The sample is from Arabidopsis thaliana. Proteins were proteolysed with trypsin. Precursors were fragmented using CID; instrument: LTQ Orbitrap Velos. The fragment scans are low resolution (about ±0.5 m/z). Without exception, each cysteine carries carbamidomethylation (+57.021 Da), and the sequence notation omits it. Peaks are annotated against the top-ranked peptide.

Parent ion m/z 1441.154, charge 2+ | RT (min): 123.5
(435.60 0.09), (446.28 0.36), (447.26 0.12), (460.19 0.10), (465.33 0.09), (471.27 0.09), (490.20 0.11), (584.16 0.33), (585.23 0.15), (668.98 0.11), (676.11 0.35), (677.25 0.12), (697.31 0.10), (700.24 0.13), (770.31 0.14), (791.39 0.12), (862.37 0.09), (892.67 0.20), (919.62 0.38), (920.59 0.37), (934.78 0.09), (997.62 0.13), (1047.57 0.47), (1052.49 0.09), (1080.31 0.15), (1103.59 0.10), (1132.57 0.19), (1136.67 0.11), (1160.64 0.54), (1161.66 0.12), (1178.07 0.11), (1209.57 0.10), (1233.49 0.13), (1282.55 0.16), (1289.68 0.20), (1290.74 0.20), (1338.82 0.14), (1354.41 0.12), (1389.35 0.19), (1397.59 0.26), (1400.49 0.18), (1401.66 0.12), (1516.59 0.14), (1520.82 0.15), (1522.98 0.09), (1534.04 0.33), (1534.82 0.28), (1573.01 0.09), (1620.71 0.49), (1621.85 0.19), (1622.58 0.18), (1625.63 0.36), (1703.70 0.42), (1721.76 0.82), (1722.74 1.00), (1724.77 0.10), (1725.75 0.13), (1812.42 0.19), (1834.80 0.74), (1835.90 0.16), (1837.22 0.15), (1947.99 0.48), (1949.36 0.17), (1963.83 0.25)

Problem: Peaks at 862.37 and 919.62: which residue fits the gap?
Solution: A difference of 57.25 is observed; it matches glycine (G), residue mass 57.02.

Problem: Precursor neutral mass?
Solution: Computed: 2880.293 Da. Method: (m/z − 1.00728) × 2.

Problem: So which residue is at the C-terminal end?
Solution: Residue: arginine (R).

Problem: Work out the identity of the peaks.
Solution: 490.20 -> y4 | 862.37 -> y6 +WW | 919.62 -> y7 +G | 1289.68 -> y10 +ELQ | 1534.04 -> y12 +DE | 1620.71 -> y13 +S | 1947.99 -> y16 +LIT | 1209.57 -> y20^2 | 1354.41 -> b22^2 | 446.28 -> b3-18 | 1703.70 -> b14-18 | 1132.57 -> a9 | 1233.49 -> a10 | 676.11 -> b5 or y5 | 1047.57 -> y8 or b8 | 1103.59 -> y18^2 or b18^2 | 1160.64 -> y9 or b9 | 1721.76 -> y14 or b14 | 1834.80 -> y15 or b15 | 447.26 -> b3-18 iso1 | 1290.74 -> y10 iso1 | 1621.85 -> y13 iso1

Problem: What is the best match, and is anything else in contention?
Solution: HYYPDEELITSDEELQGWWSEVR [confident]

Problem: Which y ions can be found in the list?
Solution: y4, y6, y7, y10, y12, y13, y16 and y20.